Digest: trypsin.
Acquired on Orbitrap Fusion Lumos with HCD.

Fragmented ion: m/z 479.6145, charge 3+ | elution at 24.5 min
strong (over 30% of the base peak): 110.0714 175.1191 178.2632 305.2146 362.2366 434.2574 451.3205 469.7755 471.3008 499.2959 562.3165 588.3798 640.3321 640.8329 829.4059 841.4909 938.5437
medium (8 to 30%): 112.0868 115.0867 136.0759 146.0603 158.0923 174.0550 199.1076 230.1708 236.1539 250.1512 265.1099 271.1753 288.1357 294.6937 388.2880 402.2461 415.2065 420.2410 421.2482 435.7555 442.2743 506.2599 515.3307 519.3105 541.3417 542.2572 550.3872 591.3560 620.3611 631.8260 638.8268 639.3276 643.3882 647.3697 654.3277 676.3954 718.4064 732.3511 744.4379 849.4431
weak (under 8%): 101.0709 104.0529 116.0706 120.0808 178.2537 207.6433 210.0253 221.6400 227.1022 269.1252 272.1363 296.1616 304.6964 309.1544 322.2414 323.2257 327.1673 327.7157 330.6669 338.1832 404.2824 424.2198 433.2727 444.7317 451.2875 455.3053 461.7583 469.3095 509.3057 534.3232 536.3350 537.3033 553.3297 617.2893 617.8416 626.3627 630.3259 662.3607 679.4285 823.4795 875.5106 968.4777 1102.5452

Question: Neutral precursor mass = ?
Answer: Result 1435.822 Da; calc: (m/z − 1.00728) × 3.

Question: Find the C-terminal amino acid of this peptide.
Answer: R = arginine.

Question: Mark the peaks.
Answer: 175.1191 [y(1)], 402.2461 [y(3)], 515.3307 [y(4)], 643.3882 [y(5)], 744.4379 [y(6)], 841.4909 [y(7)], 421.2482 [y(7)(2+)], 938.5437 [y(8)], 469.7755 [y(8)(2+)], 362.2366 [b(1)], 499.2959 [b(2)], 250.1512 [b(2)(2+)], 461.7583 [b(6)(2+)], 158.0923 [y(1)-NH3], 272.1363 [y(2)-NH3], 626.3627 [y(5)-NH3], 823.4795 [y(7)-H2O], 471.3008 [a(2)], 296.1616 [PPT internal], 309.1544 [PTQ-H2O internal], 327.1673 [PTQ internal], 424.2198 [PPTQ internal], 537.3033 [PPTQI internal], 101.0709 [immonium Q], 110.0714 [immonium H], 112.0868 [immonium R-NH3], 305.2146 [tag ion]

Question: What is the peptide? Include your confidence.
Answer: (tmtpro)-GHPPTQILNR (99%)

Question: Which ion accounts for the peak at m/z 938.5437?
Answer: Identity of m/z 938.5437: y(8) - the last 8 residues (PPTQILNR), charge 1+.

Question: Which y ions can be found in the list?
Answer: y1, y3, y4, y5, y6, y7 and y8.

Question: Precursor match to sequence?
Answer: Theoretical m/z = 479.6146, thus error = -0.3 ppm.